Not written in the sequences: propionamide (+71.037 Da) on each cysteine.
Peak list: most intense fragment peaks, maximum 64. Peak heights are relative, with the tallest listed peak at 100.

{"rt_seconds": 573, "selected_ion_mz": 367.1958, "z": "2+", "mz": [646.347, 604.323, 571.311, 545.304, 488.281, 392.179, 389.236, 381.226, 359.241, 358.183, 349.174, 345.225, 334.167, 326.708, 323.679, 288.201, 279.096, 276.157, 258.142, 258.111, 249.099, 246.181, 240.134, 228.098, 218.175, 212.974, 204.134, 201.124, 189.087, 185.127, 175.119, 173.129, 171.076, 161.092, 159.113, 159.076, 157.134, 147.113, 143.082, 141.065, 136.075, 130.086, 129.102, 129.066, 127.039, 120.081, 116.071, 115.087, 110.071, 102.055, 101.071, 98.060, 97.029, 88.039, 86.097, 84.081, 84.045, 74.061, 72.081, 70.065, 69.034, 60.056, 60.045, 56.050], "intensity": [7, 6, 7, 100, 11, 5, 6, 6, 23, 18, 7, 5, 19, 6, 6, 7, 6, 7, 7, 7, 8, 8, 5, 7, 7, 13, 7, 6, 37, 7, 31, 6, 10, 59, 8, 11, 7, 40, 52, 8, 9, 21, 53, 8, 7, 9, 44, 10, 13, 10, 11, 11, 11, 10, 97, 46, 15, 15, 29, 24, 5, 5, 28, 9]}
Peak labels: 545.304 = y5 | 86.097 = imm L/I | 161.092 = a2 | 189.087 = b2 | 175.119 = y1 | 60.045 = a1 | 359.241 = y3 | 84.045 = imm E-18 | 74.061 = imm T | 488.281 = y4 | 171.076 = b2-18 | 102.055 = imm E | 288.201 = y2 | 228.098 = b3-18 | 646.347 = y6 | 323.679 = y6^2
Ranked matches:
* STGEAIR, 0.99
Modified residues: none; Share of listed intensity explained: 42%; Bond coverage: 6 of 6; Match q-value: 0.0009; Protein match: T-complex protein 1 subunit alpha (TCP1, Q32L40); Position in protein: 12-18; Protein's organism: Bos taurus; Precursor neutral mass: 732.377 Da; Order taken from the database: none

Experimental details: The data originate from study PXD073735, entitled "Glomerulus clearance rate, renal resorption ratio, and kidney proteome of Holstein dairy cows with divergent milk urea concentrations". The biological material was derived from Bos taurus. The sample: strain: German Holstein; material: kidney cortex and medulla; medium: total mixed ration, 15% crude protein. Proteins were digested with trypsin. Instrument | Q Exactive HF.